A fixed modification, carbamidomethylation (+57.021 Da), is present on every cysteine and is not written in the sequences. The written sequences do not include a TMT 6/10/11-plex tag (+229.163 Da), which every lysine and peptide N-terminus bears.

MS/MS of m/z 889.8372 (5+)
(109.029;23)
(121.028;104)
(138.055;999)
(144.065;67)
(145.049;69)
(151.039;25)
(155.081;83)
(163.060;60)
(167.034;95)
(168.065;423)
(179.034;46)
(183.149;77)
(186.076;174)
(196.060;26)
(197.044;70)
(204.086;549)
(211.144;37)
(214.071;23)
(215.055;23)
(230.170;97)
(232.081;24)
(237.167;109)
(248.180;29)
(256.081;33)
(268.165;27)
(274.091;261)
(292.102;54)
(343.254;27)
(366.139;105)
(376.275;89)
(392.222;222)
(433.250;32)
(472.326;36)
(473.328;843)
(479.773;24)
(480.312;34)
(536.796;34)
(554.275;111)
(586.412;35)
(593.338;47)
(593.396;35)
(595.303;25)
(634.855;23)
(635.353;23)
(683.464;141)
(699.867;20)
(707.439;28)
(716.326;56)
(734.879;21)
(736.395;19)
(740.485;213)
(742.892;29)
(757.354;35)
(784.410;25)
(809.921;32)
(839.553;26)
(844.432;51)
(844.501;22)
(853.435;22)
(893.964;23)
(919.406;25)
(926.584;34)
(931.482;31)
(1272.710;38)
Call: unassigned
Measured neutral mass: 4444.150 Da

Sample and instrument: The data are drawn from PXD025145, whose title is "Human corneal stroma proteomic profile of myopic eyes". Source organism: Homo sapiens. Lenticule stroma pooled, SDT lysis, FASP trypsin digestion, TMT labelling (6 channels), high-pH reversed-phase fractionation; nano-LC C18, Q Exactive positive mode, data-dependent top-10 HCD. The sample: run type: fraction series; material: corneal stroma tissue (surgical lenticule); clinical group: myopia; tmt channels: low myopia (3 pools) and high myopia (3 pools); fraction: fraction 11. Proteins were subjected to digestion with trypsin. Fragment spectra were generated by HCD and measured on Q Exactive.